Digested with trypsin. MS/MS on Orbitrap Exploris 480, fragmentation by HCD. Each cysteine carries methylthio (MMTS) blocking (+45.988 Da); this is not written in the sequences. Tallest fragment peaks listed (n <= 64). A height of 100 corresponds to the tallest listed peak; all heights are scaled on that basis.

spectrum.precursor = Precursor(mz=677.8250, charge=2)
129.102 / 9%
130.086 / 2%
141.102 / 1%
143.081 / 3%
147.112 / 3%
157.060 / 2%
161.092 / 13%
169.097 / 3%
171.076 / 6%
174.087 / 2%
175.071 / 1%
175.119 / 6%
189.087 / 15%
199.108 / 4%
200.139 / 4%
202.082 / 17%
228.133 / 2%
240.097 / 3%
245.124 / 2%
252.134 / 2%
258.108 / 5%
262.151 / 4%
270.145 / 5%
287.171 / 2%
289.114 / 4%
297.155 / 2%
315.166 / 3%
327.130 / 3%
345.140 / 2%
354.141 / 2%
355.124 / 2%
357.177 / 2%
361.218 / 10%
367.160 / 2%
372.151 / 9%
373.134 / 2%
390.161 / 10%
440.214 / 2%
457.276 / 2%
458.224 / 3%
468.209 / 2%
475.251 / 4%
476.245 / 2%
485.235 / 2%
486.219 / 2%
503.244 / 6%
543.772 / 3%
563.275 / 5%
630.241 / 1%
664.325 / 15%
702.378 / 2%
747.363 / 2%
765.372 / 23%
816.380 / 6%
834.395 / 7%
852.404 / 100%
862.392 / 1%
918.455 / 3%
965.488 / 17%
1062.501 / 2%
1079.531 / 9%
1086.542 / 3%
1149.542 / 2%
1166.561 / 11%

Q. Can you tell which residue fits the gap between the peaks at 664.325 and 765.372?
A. The gap amounts to 101.047; the matching residue is threonine (T) at residue mass 101.048.

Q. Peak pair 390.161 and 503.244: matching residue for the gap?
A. The difference is 113.083, which corresponds to leucine or isoleucine (L/I), residue mass 113.084.

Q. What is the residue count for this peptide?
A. 13 amino acid residues.

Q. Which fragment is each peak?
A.
852.404,y8
765.372,y7
965.488,y9
202.082,internal SN
189.087,b2
664.325,y6
161.092,a2
1166.561,y11
361.218,y3
390.161,b4
372.151,b4-H2O
1079.531,y10
834.395,y8-H2O
503.244,b5
171.076,b2-H2O
175.119,y1
563.275,y5
258.108,b3-H2O
262.151,y2
475.251,a5
289.114,internal SSN
200.139,internal NI-CO
315.166,internal SNI
476.245,y4
1062.501,y10-NH3
228.133,internal NI
373.134,b4-NH3
486.219,b5-NH3
174.087,internal SN-CO
485.235,b5-H2O
157.060,internal SS-H2O
297.155,internal SNI-H2O
1149.542,y11-NH3
747.363,y7-H2O
245.124,y2-NH3
175.071,internal SS

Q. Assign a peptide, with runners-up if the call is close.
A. TSSNISTTSDVSR (prob. 99%)